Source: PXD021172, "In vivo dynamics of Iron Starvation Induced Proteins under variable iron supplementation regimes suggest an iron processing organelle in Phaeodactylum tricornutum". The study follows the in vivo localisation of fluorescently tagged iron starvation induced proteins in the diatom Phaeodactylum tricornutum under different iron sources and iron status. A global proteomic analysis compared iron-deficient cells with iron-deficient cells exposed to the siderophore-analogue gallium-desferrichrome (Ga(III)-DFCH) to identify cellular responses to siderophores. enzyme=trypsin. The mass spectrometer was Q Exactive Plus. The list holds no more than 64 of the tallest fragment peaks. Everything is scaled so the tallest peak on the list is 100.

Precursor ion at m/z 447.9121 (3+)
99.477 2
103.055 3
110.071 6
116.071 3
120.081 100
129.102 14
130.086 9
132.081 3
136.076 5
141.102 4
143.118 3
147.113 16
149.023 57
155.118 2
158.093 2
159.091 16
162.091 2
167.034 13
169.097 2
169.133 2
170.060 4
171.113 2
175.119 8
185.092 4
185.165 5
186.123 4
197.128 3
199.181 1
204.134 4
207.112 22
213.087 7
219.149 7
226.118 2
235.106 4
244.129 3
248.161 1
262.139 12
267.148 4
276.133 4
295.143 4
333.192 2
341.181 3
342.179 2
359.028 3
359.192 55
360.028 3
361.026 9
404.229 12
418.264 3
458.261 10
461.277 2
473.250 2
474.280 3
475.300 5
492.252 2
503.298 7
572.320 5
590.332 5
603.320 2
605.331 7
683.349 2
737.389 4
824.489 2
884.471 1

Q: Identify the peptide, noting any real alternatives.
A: KGFAVSFFVPDK
Certainty: secure, 99%
Other possibilities: none

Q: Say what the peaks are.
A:
- 147.113: y1
- 262.139: y2
- 359.192: y3
- 458.261: y4
- 605.331: y5
- 186.123: b2
- 333.192: b3
- 404.229: b4
- 503.298: b5
- 590.332: b6
- 884.471: b8
- 129.102: y1-H2O
- 130.086: y1-NH3
- 244.129: y2-H2O
- 341.181: y3-H2O
- 169.097: b2-NH3
- 158.093: b3-H2O++
- 572.320: b6-H2O
- 475.300: a5
- 143.118: internal AV-CO
- 169.133: internal VP-CO
- 171.113: internal AV
- 185.092: internal PD-CO
- 197.128: internal VP
- 207.112: internal SF-CO
- 213.087: internal PD
- 235.106: internal SF
- 267.148: internal FF-CO
- 276.133: internal GFA
- 295.143: internal FF
- 120.081: imm(F)